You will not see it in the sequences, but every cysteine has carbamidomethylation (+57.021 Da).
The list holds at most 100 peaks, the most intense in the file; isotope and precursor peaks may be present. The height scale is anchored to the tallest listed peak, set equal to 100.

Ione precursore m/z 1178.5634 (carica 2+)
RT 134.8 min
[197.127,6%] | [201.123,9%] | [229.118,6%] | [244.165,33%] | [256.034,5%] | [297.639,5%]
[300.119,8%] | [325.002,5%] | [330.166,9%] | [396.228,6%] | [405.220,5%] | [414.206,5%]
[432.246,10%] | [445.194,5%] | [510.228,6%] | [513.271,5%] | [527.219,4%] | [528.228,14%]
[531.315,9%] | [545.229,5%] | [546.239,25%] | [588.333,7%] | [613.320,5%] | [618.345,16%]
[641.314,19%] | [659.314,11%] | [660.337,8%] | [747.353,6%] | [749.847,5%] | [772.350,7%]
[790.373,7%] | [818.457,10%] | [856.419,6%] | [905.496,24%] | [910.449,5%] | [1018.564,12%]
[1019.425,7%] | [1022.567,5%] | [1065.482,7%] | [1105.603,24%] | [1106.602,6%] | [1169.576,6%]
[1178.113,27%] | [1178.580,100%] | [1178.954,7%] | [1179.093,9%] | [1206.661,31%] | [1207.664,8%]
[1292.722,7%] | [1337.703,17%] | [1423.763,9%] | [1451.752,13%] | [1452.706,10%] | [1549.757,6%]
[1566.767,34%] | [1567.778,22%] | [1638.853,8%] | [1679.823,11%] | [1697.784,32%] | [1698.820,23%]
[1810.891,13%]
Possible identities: {"DLTDTLMDNMTSLSSLSVSTPK": "very high, 99%"}
Molecular formula: C97H166N24O39S2
Precursor error: -2.7 ppm
Share of listed intensity explained: 60%
Bond coverage: 17 of 21
Precursor neutral mass: 2355.112 Da
Order not fixed by the main ion series: D1-L2, S15-L16, S19-T20, P21-K22
Labelled peaks: y2 at 244.165 | y4 at 432.246 | y5 at 531.315 | y6 at 618.345 | y8 at 818.457 | y9 at 905.496 | y10 at 1018.564 | y11 at 1105.603 | y12 at 1206.661 | y13 at 1337.703 | y14 at 1451.752 | y15 at 1566.767 | y16 at 1697.784 | y17 at 1810.891 | b2 at 229.118 | b3 at 330.166 | b4 at 445.194 | b5 at 546.239 | b6 at 659.314 | b7 at 790.373 | b9 at 1019.425 | y13-H2O^2 at 660.337 | y15-NH3 at 1549.757 | y16-H2O at 1679.823 | b5-H2O at 528.228 | b6-H2O at 641.314 | b7-H2O at 772.350 | a2 at 201.123 | parent-H2O^2 at 1169.576 | y11+i at 1106.602 | y12+i at 1207.664 | y15+i at 1567.778

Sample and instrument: This one is from Cricetulus griseus. Proteins were digested with trypsin. Acquisition: HCD on Orbitrap Eclipse.